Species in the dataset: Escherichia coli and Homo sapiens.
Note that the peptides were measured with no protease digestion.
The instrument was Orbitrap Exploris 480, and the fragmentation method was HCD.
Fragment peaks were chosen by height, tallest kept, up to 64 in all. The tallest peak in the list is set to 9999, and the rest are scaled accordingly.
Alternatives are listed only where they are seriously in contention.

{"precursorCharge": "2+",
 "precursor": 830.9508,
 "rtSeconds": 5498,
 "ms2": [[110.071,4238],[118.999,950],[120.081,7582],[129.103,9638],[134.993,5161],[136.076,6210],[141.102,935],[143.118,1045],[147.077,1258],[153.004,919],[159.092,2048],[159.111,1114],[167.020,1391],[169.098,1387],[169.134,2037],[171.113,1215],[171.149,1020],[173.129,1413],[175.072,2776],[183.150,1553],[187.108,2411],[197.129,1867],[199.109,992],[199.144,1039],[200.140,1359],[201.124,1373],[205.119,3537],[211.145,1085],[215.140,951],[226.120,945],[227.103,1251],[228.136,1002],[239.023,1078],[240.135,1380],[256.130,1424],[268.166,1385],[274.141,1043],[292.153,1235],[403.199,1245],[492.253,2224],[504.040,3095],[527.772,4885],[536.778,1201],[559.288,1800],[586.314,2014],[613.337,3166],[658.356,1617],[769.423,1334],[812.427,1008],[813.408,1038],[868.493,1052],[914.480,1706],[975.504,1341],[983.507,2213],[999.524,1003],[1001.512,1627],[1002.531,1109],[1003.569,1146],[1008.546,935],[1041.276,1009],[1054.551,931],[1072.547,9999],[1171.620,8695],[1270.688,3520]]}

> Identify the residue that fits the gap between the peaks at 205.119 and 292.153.
Delta = 87.034; match: serine (S) (residue mass 87.032).

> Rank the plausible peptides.
YPAAPLPGFSAVVVSSV
Probability correct: 99%

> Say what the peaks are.
205.119 is y2; 292.153 is y3; 403.199 is b4; 613.337 is b6; 914.480 is b9; 1001.512 is b10; 1072.547 is b11; 1171.620 is b12; 1270.688 is b13; 187.108 is y2-18; 274.141 is y3-18; 983.507 is b10-18; 240.135 is internal-PAA; 268.166 is internal-LPG; 559.288 is internal-PGFSAV; 120.081 is imm F; 136.076 is imm Y

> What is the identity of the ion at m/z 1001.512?
Assignment for m/z 1001.512: b10, i.e. the first 10 residues (YPAAPLPGFS), charge 1+.

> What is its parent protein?
Galactokinase (GALK1, P51570, Homo sapiens), residues 117 to 133.